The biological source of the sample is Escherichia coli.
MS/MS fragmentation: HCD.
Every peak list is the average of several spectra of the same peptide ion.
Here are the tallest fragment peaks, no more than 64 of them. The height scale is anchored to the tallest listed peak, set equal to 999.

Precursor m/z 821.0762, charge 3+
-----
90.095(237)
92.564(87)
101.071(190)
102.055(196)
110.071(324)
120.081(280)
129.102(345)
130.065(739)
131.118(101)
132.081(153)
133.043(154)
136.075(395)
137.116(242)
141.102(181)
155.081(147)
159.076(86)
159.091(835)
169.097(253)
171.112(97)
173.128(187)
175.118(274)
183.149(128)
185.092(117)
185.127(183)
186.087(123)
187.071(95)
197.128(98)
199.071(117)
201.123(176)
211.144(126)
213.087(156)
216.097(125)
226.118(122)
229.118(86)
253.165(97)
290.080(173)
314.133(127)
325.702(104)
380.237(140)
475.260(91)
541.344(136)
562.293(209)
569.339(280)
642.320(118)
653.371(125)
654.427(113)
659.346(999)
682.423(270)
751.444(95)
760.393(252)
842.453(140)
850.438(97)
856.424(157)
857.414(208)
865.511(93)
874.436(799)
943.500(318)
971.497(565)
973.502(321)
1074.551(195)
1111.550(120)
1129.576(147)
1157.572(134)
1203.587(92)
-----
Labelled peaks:
175.118 y1
475.260 y4
562.293 y5
659.346 y6
760.393 y7
874.436 y8
973.502 y9
1074.551 y10
1203.587 y11
569.339 b5
682.423 b6
842.453 b7
971.497 b8
1157.572 b9
642.320 y6-NH3
856.424 y8-H2O
857.414 y8-NH3
253.165 b2-NH3
541.344 a5
654.427 a6
943.500 a8
1129.576 a9
159.076 internal-SA
171.112 internal-AV
173.128 internal-TV-CO
185.092 internal-PS
201.123 internal-TV
216.097 internal-NT
290.080 internal-C[+57.0215]E
101.071 imm(Q)
102.055 imm(E)
133.043 imm(C(cam))
159.091 imm(W)
Peptide candidates:
1. LREAVLC[+57.0215]EWTETVNTPSAQTR (0.99)
Share of listed intensity explained: 60%
Organism: Escherichia coli
Order not shown by the fragments: L1-V5, A18-T20